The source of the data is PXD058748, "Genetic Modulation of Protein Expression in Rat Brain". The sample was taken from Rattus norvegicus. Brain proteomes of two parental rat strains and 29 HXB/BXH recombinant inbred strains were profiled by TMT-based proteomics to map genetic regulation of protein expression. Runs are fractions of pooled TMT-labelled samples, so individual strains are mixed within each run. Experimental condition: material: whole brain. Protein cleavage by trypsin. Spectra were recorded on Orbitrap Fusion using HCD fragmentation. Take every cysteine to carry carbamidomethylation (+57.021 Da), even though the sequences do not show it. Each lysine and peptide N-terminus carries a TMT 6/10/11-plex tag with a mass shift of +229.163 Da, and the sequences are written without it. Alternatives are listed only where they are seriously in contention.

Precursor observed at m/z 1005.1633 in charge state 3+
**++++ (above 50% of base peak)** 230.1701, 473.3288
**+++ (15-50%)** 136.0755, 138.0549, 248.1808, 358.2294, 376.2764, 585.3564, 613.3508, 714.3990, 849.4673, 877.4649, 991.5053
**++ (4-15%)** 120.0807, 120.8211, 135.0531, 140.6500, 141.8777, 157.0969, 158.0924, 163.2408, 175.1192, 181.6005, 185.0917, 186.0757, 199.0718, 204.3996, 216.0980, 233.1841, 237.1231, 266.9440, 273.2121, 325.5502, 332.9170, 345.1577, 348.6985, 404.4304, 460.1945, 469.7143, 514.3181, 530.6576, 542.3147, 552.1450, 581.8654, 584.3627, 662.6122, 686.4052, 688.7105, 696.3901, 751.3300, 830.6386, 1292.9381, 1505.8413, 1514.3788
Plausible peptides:
1) AGPSATYNFTQSPSANEMTNNQPK 0.90
Mods: only the fixed ones | Formula: C123[13C]8H203N33[15N]2O44S | Monoisotopic mass: 3012.4653 Da | Error: +0.9 ppm | Cleavages seen: 8 of 23 | From protein: Melanoma-associated antigen D1 (Maged1, Q9ES73) | Location: 157-180 | Protein's organism: Rattus norvegicus | Observed mass: 3012.468 Da
What each peak is: [(120.0807, "imm. F"), (136.0755, "imm. Y"), (157.0969, "internal PS-CO"), (185.0917, "internal PS"), (216.0980, "internal QS"), (230.1701, "whole tag"), (273.2121, "a1"), (358.2294, "b2"), (376.2764, "y1"), (473.3288, "y2"), (514.3181, "a4"), (542.3147, "b4"), (584.3627, "y3-NH3"), (585.3564, "a5"), (613.3508, "b5"), (686.4052, "a6"), (696.3901, "b6-H2O"), (714.3990, "b6"), (849.4673, "a7"), (877.4649, "b7"), (991.5053, "b8")]